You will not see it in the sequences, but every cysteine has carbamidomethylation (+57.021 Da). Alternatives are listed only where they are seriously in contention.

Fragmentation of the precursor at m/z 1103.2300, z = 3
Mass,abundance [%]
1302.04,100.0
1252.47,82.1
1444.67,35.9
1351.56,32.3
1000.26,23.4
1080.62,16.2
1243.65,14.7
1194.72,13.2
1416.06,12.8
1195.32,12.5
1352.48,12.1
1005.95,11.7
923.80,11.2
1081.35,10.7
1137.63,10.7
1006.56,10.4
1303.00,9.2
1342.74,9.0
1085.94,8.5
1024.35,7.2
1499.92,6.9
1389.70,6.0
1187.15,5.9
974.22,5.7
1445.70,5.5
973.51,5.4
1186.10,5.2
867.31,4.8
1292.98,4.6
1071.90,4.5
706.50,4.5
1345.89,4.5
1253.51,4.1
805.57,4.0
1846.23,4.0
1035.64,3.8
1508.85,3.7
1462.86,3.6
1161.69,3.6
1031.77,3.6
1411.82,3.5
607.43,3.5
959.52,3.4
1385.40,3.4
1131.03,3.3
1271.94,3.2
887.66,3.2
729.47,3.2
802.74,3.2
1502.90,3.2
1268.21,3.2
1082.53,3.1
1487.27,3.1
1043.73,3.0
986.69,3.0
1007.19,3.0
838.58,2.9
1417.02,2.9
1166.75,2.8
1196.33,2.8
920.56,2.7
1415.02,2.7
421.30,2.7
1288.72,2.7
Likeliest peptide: YEQGEVVDDINTVIDDLVSDHIATGELLVK(+8.01)
Posterior probability: 99%
Modifications: a heavy SILAC label on K30
Elemental formula: C138[13C]6H231N33[15N]2O53
Calculated monoisotopic mass: 3306.6598 Da
Mass error: +2.5 ppm
Explained intensity: 60%
Protein's organism: Staphylococcus aureus
Measured neutral mass: 3306.668 Da
Fragment assignments: b(3) (421.30), b(5) (607.43), b(6) (706.50), b(7) (805.57), y(8) (838.58), y(16)²⁺ (867.31), b(8) (920.56), y(17)²⁺ (923.80), y(28)³⁺ (1005.95), y(20)²⁺ (1080.62), y(22)²⁺ (1194.72), y(23)-NH3²⁺ or y(23)-H2O²⁺ (1243.65), y(23)²⁺ (1252.47), y(24)²⁺ (1302.04), y(25)²⁺ (1351.56), y(13) (1389.70), y(26)²⁺ (1416.06), y(27)²⁺ or b(13)-H2O (1444.67), y(14) (1502.90)

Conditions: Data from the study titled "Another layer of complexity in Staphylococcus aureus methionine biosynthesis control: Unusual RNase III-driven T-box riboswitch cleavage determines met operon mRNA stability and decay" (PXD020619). The specimen is from Staphylococcus aureus subsp. aureus str. Newman. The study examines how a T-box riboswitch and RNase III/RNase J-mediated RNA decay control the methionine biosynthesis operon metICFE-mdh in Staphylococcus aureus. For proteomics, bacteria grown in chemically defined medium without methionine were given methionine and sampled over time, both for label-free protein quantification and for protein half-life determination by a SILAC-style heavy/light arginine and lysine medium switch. The digestion used trypsin. Fragmentation | CID. Fragments were measured at unit resolution, so match them within 0.5 m/z.